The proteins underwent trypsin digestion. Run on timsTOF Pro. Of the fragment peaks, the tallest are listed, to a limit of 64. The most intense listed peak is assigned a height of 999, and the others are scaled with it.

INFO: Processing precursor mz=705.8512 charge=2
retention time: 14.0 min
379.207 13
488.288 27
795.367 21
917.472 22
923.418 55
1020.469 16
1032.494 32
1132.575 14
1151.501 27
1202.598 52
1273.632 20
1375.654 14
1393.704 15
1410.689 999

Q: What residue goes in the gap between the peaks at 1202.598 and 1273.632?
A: Here the gap is 71.034, a match for alanine (A) with its residue mass of 71.037.

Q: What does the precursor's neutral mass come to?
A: (m/z − 1.00728) × 2 = 1409.688 Da.

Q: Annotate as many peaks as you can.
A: 379.207 b4; 488.288 y4; 795.367 b8; 917.472 y8; 923.418 b9; 1020.469 b10; 1032.494 y9; 1151.501 b11; 1202.598 y11; 1273.632 y12; 1410.689 precursor

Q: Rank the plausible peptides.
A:
1. HAAVDATEQPMLK 0.99

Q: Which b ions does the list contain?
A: b4, b8, b9, b10 and b11.

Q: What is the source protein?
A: EDC4-like protein pdc1 beta-propeller domain-containing protein (PDIGIT_LOCUS6962, A0A9W4UDB8), residues 292 to 304.